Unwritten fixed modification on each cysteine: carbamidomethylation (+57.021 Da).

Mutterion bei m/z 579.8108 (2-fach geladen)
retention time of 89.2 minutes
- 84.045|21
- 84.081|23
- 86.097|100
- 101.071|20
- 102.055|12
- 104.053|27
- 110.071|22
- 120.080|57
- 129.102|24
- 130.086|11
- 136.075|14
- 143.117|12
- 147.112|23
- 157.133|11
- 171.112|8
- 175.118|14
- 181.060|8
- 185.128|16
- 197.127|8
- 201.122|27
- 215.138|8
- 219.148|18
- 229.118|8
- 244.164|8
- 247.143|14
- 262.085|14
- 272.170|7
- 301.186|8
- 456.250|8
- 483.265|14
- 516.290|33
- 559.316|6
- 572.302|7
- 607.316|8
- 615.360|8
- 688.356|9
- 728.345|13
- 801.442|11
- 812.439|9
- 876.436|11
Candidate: NM[+15.9949]LLVGVDGPK
Est. probability: 0.99
Modified residues: oxidation on M2
Molecular formula: C50H87N13O16S
Calculated mass: 1157.6114 Da
Precursor error: -3.8 ppm
Bonds covered: 5 of 10
Precursor neutral mass: 1157.607 Da
Order not shown by the fragments: N1-M2, L3-V5, G6-D8
Annotation:
ion	m/z
imm. K-NH3	84.081
imm. L/I	86.097
imm. M	104.053
y1-H2O	129.102
y1-NH3	130.086
y1	147.112
y2	244.164
b2	262.085
y3	301.186
y6	572.302

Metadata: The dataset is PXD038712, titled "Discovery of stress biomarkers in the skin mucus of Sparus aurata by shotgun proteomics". The sample was taken from Sparus aurata. Recorded for this sample: material: skin mucus; treatment: repeated net-handling. Digestion was done with trypsin. Acquisition was done on Q Exactive.